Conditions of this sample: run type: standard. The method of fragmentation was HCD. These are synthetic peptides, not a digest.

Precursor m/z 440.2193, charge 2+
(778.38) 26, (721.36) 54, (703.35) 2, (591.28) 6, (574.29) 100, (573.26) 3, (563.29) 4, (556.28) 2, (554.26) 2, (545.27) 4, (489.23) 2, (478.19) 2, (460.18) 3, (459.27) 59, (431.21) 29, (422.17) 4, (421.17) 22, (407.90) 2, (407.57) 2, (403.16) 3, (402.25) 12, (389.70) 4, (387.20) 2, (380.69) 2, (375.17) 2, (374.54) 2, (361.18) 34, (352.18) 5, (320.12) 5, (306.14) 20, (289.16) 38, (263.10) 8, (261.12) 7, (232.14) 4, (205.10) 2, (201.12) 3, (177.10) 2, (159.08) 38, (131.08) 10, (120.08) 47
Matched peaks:
574.29	y6
459.27	y5
721.36	y7
120.08	Imm-F
289.16	y3
159.08	b2
361.18	y7++
431.21	precursor-H2O++
778.38	y8
421.17	b4
306.14	b3
402.25	y4
131.08	a2
263.10	int FD
591.28	b6
352.18	y7-H2O++
320.12	int GFD
389.70	y8++
232.14	y2
573.26	b6-H2O
460.18	b5-H2O
403.16	b4-H2O
177.10	int GF-CO
380.69	y8-H2O++
478.19	b5
205.10	int GF
703.35	y7-H2O
556.28	y6-H2O
Peptide candidates:
1. TGFDGLGGR (prob. 0.99)
Mods: none | Formula: C37H58N12O13 | Theoretical neutral mass: 878.4246 Da | Precursor error: -0.7 ppm | Matched intensity: 94% | Backbone bonds with an ion: 7 of 8 | Observed mass: 878.424 Da | Residues whose order the peaks leave open: G8-R9